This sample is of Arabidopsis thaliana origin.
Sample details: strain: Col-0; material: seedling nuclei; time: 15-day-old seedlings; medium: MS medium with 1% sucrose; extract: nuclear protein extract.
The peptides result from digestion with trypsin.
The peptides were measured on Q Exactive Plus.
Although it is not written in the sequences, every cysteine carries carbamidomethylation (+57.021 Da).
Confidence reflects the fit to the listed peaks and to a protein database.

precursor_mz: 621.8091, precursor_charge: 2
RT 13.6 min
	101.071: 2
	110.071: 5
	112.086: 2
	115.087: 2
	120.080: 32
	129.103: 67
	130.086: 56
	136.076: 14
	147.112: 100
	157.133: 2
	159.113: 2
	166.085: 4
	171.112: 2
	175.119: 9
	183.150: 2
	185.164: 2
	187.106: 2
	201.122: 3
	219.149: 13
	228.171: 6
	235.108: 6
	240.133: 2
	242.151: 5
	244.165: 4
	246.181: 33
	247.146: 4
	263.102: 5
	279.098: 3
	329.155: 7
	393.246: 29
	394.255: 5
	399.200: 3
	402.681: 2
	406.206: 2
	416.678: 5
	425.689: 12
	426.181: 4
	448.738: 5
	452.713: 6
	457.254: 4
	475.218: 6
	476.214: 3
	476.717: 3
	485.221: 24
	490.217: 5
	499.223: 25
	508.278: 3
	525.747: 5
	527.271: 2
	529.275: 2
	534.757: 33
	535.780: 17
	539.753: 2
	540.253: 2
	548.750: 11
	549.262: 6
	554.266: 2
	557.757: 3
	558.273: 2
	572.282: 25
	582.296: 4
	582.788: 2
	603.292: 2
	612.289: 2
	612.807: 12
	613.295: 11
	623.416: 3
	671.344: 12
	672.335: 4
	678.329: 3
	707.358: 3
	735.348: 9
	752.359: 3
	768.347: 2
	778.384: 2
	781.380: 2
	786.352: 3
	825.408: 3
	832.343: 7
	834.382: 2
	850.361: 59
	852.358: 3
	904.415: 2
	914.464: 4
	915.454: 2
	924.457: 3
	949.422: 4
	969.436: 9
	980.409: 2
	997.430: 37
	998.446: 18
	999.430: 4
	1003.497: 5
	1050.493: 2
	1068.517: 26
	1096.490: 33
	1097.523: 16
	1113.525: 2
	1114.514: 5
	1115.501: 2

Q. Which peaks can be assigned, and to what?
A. 112.086 imm. R-NH3, 120.080 imm. F, 129.103 y1-H2O+, 130.086 y1-NH3+, 136.076 imm. Y, 147.112 y1+, 219.149 internal FV-CO, 228.171 y2-H2O+, 235.108 internal DF-CO, 246.181 y2+, 247.146 internal FV, 263.102 internal DF, 279.098 internal DY, 329.155 b3+, 393.246 y3+, 416.678 b7-H2O++, 425.689 b7++, 448.738 y7-H2O++, 457.254 b4+, 490.217 b8-H2O++, 499.223 b8++, 508.278 y4+, 527.271 y8-NH3++, 535.780 y8++, 539.753 b9-H2O++, 540.253 b9-NH3++, 548.750 b9++, 554.266 b5-H2O+, 572.282 b5+, 612.807 precursor-H2O++, 613.295 precursor-NH3++, 671.344 y5+, 735.348 b6+, 768.347 y6-H2O+, 786.352 y6+, 832.343 b7-H2O+, 850.361 b7+, 914.464 y7+, 969.436 a8+, 980.409 b8-NH3+, 997.430 b8+, 1096.490 b9+

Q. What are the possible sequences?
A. GDRKDYDFVK
Reliability: 99%
Other contenders: none found

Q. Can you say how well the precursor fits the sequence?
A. Error in ppm: -0.3 (calculated m/z 621.8093).

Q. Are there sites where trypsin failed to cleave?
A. Missed sites: 2, after R3 and K4.

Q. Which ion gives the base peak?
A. The signal at m/z 147.112 corresponds to y1+, namely the last residue (K), charge 1+.